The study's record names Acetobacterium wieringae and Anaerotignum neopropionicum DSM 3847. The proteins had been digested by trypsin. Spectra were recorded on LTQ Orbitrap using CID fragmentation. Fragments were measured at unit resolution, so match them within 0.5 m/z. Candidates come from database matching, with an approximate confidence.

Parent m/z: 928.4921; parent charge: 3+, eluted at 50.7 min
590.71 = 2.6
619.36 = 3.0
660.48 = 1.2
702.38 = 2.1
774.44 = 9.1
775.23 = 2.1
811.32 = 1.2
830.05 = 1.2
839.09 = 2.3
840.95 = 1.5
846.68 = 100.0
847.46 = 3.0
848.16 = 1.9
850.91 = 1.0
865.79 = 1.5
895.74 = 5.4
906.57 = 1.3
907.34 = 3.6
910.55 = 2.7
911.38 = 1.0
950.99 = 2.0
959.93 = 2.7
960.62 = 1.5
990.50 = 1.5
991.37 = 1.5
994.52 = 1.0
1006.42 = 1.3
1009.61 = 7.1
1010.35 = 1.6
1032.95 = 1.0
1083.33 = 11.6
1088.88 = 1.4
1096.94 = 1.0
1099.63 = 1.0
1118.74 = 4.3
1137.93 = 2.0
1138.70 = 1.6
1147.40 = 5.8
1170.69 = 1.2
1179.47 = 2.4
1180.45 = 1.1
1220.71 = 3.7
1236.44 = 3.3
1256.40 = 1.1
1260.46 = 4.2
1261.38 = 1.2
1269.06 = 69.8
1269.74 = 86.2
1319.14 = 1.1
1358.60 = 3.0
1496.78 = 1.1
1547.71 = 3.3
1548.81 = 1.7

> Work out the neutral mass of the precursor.
2782.454 Da; that is (m/z − 1.00728) times 3.

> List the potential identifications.
M(ox)VPFGAFVELEPGVDGLVHISQIANK
Chance of being right: 99%

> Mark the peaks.
619.36 [b6]; 774.44 [y15^2]; 839.09 [y16^2]; 846.68 [y24^3]; 895.74 [y17^2]; 910.55 [y8]; 911.38 [y8 13C]; 950.99 [y18-H2O^2]; 959.93 [y18^2]; 1083.33 [y20^2]; 1118.74 [y21^2]; 1147.40 [y22^2]; 1179.47 [y11]; 1180.45 [y11 13C]; 1220.71 [y23^2]; 1236.44 [b11]; 1269.06 [y24^2]; 1547.71 [y15]; 1548.81 [y15 13C]